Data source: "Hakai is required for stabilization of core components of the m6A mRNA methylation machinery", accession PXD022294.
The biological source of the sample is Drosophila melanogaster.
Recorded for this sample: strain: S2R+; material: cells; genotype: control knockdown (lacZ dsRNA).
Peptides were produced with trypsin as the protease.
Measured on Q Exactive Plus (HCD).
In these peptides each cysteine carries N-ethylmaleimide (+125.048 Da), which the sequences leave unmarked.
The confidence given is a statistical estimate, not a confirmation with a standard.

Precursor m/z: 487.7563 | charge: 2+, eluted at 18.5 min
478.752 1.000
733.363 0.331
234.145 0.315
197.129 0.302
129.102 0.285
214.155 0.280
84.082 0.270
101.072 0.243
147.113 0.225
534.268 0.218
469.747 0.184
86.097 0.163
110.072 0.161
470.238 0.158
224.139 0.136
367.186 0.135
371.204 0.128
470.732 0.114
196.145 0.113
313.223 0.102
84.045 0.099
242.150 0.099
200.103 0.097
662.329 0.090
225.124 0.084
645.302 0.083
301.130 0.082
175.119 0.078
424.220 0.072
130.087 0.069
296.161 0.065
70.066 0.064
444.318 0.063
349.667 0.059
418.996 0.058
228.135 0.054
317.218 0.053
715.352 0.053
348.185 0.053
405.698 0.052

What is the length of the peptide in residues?
The peptide has 8 residues.

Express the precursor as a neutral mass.
Result 973.498 Da; calc: (m/z − 1.00728) × 2.

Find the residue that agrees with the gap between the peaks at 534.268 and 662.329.
Observed difference: 128.061. Matching residue: glutamine (Q). Residue mass: 128.059.

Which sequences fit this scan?
QLAQYHSK - very high

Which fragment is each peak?
y1 (147.113); y2 (234.145); y3 (371.204); y4 (534.268); y5 (662.329); y6 (733.363); y6++ (367.186); b2 (242.150); y1-H2O (129.102); y1-NH3 (130.087); y5-NH3 (645.302); y6-H2O (715.352); b2-H2O (224.139); b2-NH3 (225.124); b3-NH3 (296.161); b4-NH3 (424.220); b7-H2O++ (405.698); a1 (101.072); a2 (214.155); prec-H2O++ (478.752); internal-AQ (200.103); internal-YH (301.130); imm. Q-NH3 (84.045); imm. K-NH3 (84.082); imm. L/I (86.097); imm. H (110.072)

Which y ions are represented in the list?
y1, y2, y3, y4, y5 and y6.

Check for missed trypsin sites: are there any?
No missed cleavages.

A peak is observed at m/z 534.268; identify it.
The ion at m/z 534.268 is y4, corresponding to the last 4 residues (YHSK), charge 1+.

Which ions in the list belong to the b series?
b2.